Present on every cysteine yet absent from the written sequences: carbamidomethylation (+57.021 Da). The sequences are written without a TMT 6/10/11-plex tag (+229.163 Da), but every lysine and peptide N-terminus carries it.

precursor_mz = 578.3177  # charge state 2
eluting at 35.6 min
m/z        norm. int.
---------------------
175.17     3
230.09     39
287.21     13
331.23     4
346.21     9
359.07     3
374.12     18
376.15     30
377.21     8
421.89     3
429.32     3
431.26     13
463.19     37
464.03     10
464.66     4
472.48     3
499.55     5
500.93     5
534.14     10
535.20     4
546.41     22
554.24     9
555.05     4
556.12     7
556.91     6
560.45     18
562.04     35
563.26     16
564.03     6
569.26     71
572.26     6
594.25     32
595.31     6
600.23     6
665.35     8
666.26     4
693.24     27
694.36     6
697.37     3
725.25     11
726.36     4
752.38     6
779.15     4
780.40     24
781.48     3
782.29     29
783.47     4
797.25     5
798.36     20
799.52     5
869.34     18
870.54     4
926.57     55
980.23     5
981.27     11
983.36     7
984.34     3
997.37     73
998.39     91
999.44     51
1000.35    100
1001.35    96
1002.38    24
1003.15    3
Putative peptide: GSGMMSK
Match confidence: 99%
Formula: C42[13C]8H88N10[15N]2O14S2; Monoisotopic mass: 1154.6193 Da; Explained intensity: 32%; Measured neutral mass: 1154.621 Da; Residues the ladder does not order: none
Fragment annotation:
376.15: y_1 +K
463.19: y_2 +S
594.25: y_3 +M
725.25: y_4 +M
782.29: y_5 +G
869.34: y_6 +S
287.21: b_1 +G
374.12: b_2 +S
431.26: b_3 +G
693.24: b_5 +MM
780.40: b_6 +S
359.07: y_1-NH3
346.21: a_2
569.26: p-H2O++
377.21: y_1 isotope
464.03: y_2 isotope
595.31: y_3 isotope
694.36: b_5 isotope
726.36: y_4 isotope
781.48: b_6 isotope
783.47: y_5 isotope

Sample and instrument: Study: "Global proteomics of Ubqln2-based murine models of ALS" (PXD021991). The study's record names Homo sapiens and Mus musculus. Conditions of this sample: material: hippocampus; tmt channels: Ubqln2 knockout and wild type littermates mixed; method: TMT10-plex SPS-MS3, Orbitrap Fusion; fraction: 11. Protease: trypsin. Spectra were acquired by CID fragmentation. Low-resolution MS/MS; allow 0.5 m/z on fragment masses.